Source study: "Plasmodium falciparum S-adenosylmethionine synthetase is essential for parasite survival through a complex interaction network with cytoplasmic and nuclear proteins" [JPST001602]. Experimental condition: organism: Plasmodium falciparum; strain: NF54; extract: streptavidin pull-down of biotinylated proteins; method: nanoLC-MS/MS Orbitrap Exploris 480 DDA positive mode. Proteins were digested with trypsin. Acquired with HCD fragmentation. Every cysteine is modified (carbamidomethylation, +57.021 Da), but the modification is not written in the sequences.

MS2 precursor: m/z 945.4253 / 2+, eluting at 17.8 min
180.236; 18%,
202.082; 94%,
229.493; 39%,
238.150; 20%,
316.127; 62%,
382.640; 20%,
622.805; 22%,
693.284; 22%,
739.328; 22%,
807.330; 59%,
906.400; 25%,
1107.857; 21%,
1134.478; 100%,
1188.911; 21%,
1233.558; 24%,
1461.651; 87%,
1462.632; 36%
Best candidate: SNNINNVNNVNCGDDVK
Probability correct: 0.99
Mods: only the fixed ones; Chemical formula: C73H120N26O31S; Error: +1.4 ppm; Intensity explained: 72%; Bond coverage: 8 of 16; Observed mass: 1888.836 Da; Residues the ladder does not order: S1-N2, C12-K17
Fragment matches: 693.28 -> y6, 807.33 -> y7, 906.40 -> y8, 1134.48 -> y10, 1233.56 -> y11, 1461.65 -> y13, 202.08 -> b2, 316.13 -> b3, 739.33 -> b7-NH3